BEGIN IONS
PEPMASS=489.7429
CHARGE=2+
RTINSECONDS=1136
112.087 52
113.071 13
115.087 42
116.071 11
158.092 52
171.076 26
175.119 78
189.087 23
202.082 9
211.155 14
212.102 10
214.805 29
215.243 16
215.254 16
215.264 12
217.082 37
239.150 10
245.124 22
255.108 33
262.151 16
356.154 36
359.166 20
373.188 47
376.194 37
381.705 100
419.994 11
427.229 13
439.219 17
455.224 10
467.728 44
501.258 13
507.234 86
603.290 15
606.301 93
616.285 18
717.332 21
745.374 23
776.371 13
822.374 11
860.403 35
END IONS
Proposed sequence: TDRVMNSR, 0.99
Molecular formula: C37H67N15O14S
Mass error: -0.0 ppm
Backbone bonds with an ion: 7 of 7
Precursor neutral mass: 977.471 Da
Fragment assignments:
- R-NH3 immonium, 112.087
- y1-NH3, 158.092
- y1, 175.119
- a2, 189.087
- int NS, 202.082
- b2, 217.082
- y2-NH3, 245.124
- y2, 262.151
- b3-NH3, 356.154
- b6²⁺, 359.166
- b3, 373.188
- y3, 376.194
- y6²⁺, 381.705
- y7²⁺, 439.219
- b4-NH3, 455.224
- int RVMN, 501.258
- y4, 507.234
- b5, 603.290
- y5, 606.301
- b6, 717.332
- y6-NH3, 745.374
- y7-NH3, 860.403

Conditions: Cleaved with trypsin.